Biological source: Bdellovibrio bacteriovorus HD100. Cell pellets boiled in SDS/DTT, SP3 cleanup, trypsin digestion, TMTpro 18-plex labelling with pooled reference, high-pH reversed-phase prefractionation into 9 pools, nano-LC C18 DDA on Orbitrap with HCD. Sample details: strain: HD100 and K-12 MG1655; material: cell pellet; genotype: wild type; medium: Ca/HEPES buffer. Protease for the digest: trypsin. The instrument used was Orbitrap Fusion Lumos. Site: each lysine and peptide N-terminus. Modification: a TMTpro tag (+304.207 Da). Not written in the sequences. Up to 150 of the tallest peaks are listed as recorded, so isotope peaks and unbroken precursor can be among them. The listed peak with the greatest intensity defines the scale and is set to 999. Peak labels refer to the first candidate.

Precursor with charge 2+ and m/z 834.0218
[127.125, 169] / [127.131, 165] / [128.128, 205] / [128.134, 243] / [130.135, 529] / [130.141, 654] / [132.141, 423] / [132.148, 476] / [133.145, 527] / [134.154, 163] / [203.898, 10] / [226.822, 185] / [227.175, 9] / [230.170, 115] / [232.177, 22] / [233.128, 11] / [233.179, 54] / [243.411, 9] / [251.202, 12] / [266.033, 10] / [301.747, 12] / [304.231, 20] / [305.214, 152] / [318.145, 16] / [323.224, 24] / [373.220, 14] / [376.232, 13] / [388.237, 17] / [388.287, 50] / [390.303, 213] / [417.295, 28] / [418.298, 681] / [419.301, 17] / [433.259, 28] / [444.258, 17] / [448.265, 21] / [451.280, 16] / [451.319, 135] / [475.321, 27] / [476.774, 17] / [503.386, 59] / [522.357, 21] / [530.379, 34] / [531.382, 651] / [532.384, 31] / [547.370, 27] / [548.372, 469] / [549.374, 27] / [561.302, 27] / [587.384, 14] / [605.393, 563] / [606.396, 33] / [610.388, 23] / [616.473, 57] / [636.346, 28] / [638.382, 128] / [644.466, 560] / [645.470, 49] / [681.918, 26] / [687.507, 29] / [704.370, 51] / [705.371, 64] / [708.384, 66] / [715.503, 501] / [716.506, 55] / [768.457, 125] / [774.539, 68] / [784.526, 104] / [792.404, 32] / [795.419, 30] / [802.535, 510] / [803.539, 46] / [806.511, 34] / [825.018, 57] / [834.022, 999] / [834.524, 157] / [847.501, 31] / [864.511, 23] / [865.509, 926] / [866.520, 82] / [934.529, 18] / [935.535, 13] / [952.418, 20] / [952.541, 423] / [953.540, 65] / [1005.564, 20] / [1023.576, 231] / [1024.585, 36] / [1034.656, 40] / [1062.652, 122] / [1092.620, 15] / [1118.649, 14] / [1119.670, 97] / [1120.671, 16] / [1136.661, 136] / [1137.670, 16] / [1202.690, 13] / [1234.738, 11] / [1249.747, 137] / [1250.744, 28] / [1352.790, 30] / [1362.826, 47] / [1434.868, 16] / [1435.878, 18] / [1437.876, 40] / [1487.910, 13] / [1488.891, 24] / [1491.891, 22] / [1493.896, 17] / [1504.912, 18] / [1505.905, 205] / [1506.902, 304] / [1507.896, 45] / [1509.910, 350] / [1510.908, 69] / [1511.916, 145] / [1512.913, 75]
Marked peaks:
- parent++, 834.022
- y5, 865.509
- b1, 418.298
- reporter ion, 130.141
- b2, 531.382
- y3, 605.393
- b3, 644.466
- reporter ion, 130.135
- reporter ion, 133.145
- b5, 802.535
- b4, 715.503
- reporter ion, 132.148
- y2, 548.372
- y6, 952.541
- reporter ion, 132.141
- reporter ion, 128.134
- y7, 1023.576
- a1, 390.303
- reporter ion, 128.128
- reporter ion, 127.125
- reporter ion, 127.131
- reporter ion, 134.154
- parent++ isotope, 834.524
- cleaved tag, 305.214
- y9, 1249.747
- y8, 1136.661
- y1, 451.319
- y4, 768.457
- b7, 1062.652
- b5-H2O, 784.526
- b8, 1119.670
- y5 isotope, 866.520
- a5, 774.539
- y6 isotope, 953.540
- a2, 503.386
- a3, 616.473
- parent-H2O++, 825.018
- b4 isotope, 716.506
- b3 isotope, 645.470
- b5 isotope, 803.539
- a7, 1034.656
- y7 isotope, 1024.585
- y3 isotope, 606.396
- b2 isotope, 532.384
- a4, 687.507
- y5++, 433.259
- y9 isotope, 1250.744
- y2 isotope, 549.374
- y7-H2O, 1005.564
- y6-H2O, 934.529
- y6++, 476.774
- b1 isotope, 419.301
- b8 isotope, 1120.671
- y8 isotope, 1137.670
- int PYG, 318.145
- y8-H2O, 1118.649
- y3-H2O, 587.384
- y6-H2O isotope, 935.535
- int LL, 227.175
Plausible peptides:
1) LLLASPYGPK, probability 99%
Calculated monoisotopic mass: 1666.0315 Da
Backbone bonds with an ion: 9 of 9
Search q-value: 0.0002
Source protein: S1 motif domain-containing protein (Bd0954, Q6MPA5)
Organism: Bdellovibrio bacteriovorus
Precursor neutral mass: 1666.029 Da